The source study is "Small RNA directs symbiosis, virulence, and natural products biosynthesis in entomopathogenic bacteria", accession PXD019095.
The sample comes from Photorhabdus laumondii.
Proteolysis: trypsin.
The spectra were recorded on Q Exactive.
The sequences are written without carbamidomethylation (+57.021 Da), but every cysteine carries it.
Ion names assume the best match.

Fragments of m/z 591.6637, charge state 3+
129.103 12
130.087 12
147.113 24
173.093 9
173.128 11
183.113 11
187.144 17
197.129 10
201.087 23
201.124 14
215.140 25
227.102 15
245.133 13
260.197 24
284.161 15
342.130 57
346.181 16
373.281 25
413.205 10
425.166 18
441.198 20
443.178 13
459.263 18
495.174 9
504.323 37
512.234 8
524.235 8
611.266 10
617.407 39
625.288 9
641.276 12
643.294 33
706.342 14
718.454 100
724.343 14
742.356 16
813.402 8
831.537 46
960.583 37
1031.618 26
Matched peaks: {"y1-H2O": 129.103, "y1-NH3": 130.087, "y1": 147.113, "int(AE-CO)": 173.093, "a2": 173.128, "b2-H2O": 183.113, "y3++": 187.144, "int(IT-H2O)": 197.129, "int(AE)": 201.087, "b2": 201.124, "int(IT)": 215.140, "int(PE)": 227.102, "int(LM)": 245.133, "y2": 260.197, "b3-H2O": 284.161, "int(PED)": 342.130, "int(TLM)": 346.181, "y3": 373.281, "int(PEDV)": 441.198, "int(TPED)": 443.178, "int(ITLM)": 459.263, "y4": 504.323, "int(PEDVA)": 512.234, "y5": 617.407, "b6-H2O": 625.288, "int(PEDVAE)": 641.276, "b6": 643.294, "y6": 718.454, "b7": 742.356, "b8": 813.402, "y7": 831.537, "y8": 960.583, "y9": 1031.618}
Candidate peptides: {"ISTPEDVAEITLMLLK": 0.99}
PTMs: none
Formula: C79H137N17O26S
Calculated mass: 1771.9641 Da
Protein match: SDR family oxidoreductase (GPY51_00695, A0A6L9JEQ9)
Observed mass: 1771.969 Da
Residues whose order the peaks leave open: I1-S2, T3-D6